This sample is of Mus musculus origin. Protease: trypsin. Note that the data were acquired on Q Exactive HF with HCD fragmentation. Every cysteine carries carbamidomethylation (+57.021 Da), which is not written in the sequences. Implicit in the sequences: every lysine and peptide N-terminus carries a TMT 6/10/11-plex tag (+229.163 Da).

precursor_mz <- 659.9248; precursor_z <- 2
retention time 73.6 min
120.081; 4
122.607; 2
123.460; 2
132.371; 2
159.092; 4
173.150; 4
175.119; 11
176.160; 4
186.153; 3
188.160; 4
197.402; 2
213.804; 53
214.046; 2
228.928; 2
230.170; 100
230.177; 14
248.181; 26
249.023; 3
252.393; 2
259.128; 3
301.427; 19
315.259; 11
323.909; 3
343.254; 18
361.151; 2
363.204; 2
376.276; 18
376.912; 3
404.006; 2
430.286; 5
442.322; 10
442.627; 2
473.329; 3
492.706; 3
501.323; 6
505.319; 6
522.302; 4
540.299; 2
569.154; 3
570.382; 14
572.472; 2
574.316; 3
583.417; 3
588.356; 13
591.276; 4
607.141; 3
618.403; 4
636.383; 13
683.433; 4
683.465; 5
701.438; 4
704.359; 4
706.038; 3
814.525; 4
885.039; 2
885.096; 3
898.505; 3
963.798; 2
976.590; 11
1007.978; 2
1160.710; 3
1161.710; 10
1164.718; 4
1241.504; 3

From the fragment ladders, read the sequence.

Precursor m/z 659.9248, charge 2+, neutral mass 1317.835 Da.

y series | from C-terminus | start H2O + H+ (19.018):
y1 376.276: +357.258 = K(+229.16)
y2 505.319: +129.043 = E
y3 618.403: +113.084 = L/I
y? 976.590: +358.187 = a gap, left open
Step from the final y ion to the whole peptide (MH+): 342.25 = L/I with the terminal +229.16

We read the b series from the N-terminus, starting from a proton (1.007):
b1 343.254: +342.247 = L/I with the terminal +229.16
b2 430.286: +87.032 = S
b3 501.323: +71.037 = A
b4 588.356: +87.033 = S
b5 701.438: +113.082 = L/I
b6 814.525: +113.087 = L/I
Last b -> MH+ - H2O (whole peptide): 486.31 = a gap, perhaps E + K(+229.16)

Record: peptide LSASILEK, matched; mass 1317.827 Da, calculated. The ladders do not distinguish L from I.

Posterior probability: 99%
Identified fragments:
376.276,y1 +K
505.319,y2 +E
618.403,y3 +L
976.590,y7
343.254,b1 +L
430.286,b2 +S
501.323,b3 +A
588.356,b4 +S
701.438,b5 +I
814.525,b6 +L
683.433,b5-H2O
315.259,a1
473.329,a3
230.170,whole tag